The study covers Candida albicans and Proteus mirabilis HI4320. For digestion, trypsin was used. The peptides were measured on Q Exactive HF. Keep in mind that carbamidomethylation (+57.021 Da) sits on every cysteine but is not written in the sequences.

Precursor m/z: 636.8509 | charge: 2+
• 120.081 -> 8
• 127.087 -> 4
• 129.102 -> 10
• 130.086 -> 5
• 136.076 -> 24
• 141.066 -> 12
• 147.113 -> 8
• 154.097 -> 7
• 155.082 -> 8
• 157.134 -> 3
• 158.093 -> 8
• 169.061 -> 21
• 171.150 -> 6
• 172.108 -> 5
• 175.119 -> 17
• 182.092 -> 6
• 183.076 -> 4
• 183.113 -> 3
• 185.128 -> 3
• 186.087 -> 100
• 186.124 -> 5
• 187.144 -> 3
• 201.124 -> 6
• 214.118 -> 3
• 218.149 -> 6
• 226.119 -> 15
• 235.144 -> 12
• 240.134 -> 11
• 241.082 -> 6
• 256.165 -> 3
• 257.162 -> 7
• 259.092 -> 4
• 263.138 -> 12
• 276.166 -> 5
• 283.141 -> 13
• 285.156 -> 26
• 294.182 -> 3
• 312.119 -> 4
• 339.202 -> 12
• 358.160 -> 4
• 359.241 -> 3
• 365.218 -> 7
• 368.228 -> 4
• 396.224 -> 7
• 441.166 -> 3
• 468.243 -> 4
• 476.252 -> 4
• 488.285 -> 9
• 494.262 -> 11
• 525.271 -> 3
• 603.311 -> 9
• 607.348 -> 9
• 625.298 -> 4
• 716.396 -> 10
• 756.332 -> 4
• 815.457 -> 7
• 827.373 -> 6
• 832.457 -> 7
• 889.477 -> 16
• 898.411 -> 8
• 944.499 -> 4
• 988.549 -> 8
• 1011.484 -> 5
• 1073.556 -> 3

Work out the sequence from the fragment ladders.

The precursor m/z of 636.8509 at charge 2+ translates to a neutral mass of 1271.687 Da.

y series from the C-terminal end, starting value H2O + H+ (19.018):
y1 147.113: +128.095 = K
y2 218.149: +71.036 = A
y3 365.218: +147.069 = F
y4 494.262: +129.044 = E
y5 607.348: +113.086 = L/I
y7 832.457: +225.109 = possibly P + Q (order not shown)
y8 889.477: +57.020 = G
y9 988.549: +99.072 = V
Taking the last y ion from MH+ leaves 284.15 = possibly F + H, or Q + R (order not shown)

The b-ion series, read from the N-terminus, with a start of 1.007 (one proton):
b2 186.087: +185.080 = possibly A + N, or G + Q (order not shown)
b3 285.156: +99.069 = V

What the steps support is {185.080}VVG{225.109}LEFAK; they leave the rest open. Any L could be I.

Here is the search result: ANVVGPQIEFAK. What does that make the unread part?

The gap of 185.080 is AN, calculated 185.080.
The gap of 225.109 is PQ, calculated 225.111.
Peptide mass: 1271.687 Da (calculated).

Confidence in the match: 99%
Explained peaks: 147.113 is y1+, 218.149 is y2+, 365.218 is y3+, 494.262 is y4+, 607.348 is y5+, 832.457 is y7+, 889.477 is y8+, 988.549 is y9+, 186.087 is b2+, 285.156 is b3+, 129.102 is y1-H2O+, 130.086 is y1-NH3+, 201.124 is y2-NH3+, 476.252 is y4-H2O+, 169.061 is b2-NH3+, 158.093 is a2+, 257.162 is a3+, 127.087 is int GP-CO, 155.082 is int GP, 186.124 is int NV-CO, 214.118 is int NV, 226.119 is int PQ, 256.165 is int VVG, 283.141 is int GPQ, 339.202 is int PQI, 396.224 is int GPQI, 468.243 is int PQIE, 120.081 is Imm-F